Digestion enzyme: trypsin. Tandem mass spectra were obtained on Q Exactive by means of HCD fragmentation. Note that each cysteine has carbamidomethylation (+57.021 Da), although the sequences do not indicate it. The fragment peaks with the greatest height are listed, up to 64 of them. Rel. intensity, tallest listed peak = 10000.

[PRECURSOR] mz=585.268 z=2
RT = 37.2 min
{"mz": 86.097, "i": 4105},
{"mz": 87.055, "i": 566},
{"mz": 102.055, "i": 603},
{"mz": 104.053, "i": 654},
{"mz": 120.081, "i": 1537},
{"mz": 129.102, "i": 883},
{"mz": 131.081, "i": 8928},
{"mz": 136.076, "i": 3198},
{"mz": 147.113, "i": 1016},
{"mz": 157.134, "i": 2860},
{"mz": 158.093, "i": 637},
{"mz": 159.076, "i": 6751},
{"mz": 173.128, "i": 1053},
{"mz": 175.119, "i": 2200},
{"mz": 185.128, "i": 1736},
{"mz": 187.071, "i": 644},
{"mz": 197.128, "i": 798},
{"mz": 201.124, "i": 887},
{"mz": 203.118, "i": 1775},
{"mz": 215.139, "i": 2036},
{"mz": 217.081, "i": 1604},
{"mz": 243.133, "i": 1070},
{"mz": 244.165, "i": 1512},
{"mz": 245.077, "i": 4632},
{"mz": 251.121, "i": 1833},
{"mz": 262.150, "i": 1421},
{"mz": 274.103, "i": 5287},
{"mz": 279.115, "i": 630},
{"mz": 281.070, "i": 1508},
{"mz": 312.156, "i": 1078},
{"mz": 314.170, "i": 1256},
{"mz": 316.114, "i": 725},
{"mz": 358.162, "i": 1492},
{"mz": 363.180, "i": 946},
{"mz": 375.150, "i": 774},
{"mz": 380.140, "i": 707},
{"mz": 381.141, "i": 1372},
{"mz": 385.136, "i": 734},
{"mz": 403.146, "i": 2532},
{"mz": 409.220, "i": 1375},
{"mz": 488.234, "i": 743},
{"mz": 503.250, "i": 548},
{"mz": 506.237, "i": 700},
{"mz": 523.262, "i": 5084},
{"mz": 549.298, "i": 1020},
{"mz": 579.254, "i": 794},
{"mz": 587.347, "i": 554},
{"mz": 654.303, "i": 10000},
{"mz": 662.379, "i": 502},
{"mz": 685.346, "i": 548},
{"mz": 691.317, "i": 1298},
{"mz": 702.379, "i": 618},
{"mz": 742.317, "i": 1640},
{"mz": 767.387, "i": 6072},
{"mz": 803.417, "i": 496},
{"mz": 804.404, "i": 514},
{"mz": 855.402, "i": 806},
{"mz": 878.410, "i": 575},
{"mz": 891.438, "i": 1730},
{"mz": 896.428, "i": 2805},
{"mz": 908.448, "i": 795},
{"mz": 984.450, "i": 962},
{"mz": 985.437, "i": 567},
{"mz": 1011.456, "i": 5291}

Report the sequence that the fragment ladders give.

The precursor's neutral mass is 1168.521 Da, given m/z 585.268 and charge 2+.

We read the y series from the C-terminus, starting from water plus a proton (19.018):
y1 175.119: +156.101 = R
y2 262.150: +87.031 = S
y3 409.220: +147.070 = F
y4 523.262: +114.042 = N
y5 654.303: +131.041 = M
y6 767.387: +113.084 = L/I
y7 896.428: +129.041 = E
y8 1011.456: +115.028 = D
Gap between the last y ion and the whole peptide (MH+): 158.07 = a mass that would fit A + S, or G + T

b series, read from the N-terminus, starting from a proton (1.007):
b2 159.076: +158.069 = a mass that would fit A + S, or G + T
b3 274.103: +115.027 = D
b4 403.146: +129.043 = E

What the steps support is [158.069 Da]DELMNFSR; they leave the rest open. L = Leu or Ile.

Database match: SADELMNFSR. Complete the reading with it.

158.069 = SA (calculated 158.069)
Calculated mass 1168.518 Da; observed 1168.521 Da.

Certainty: high
Annotation: 654.303 y(5), 131.081 a(2), 159.076 b(2), 767.387 y(6), 1011.456 y(8), 274.103 b(3), 523.262 y(4), 245.077 int(DE), 86.097 L/I immonium, 896.428 y(7), 403.146 b(4), 175.119 y(1), 215.139 int(EL-CO), 217.081 int(DE-CO), 120.081 F immonium, 358.162 int(DEL), 262.150 y(2), 409.220 y(3), 243.133 int(EL), 375.150 a(4), 385.136 b(4)-H2O, 316.114 int(ADE), 506.237 y(8)++, 104.053 M immonium, 187.071 int(AD), 158.093 y(1)-NH3, 102.055 E immonium, 878.410 y(7)-H2O, 87.055 N immonium
Likely interfering peptide: AIEIYTDMGR (2+), giving 185.128 b(2), 314.170 b(3), 363.180 y(3), 579.254 y(5), 742.317 y(6), 855.402 y(7), 984.450 y(8)